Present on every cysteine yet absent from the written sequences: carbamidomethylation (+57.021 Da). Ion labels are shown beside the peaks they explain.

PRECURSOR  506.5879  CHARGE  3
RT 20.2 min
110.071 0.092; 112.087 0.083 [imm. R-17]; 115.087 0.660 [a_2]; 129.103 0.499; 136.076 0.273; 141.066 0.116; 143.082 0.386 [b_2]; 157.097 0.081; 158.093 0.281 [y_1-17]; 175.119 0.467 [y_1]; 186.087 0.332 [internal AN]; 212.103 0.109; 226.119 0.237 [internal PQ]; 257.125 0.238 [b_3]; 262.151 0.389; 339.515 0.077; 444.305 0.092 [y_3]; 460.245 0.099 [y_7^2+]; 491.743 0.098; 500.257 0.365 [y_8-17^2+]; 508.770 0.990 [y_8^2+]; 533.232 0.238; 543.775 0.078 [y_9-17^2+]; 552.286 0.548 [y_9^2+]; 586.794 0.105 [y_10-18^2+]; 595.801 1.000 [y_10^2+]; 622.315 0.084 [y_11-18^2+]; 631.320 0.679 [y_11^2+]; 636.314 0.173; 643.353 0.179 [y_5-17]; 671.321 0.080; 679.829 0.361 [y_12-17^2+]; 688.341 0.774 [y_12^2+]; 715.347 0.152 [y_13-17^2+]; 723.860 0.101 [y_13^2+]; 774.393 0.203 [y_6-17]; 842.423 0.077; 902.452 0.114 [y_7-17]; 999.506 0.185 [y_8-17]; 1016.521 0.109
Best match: AANASSPQMSELRR (prob. 99%)
Mods: none
Chemical formula: C60H104N22O22S
Calculated mass: 1516.7416 Da
Matched intensity: 78%
Neutral mass: 1516.742 Da

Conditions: Sample conditions: run type: standard. The spectra were recorded with HCD fragmentation. The sample consists of synthetic peptides.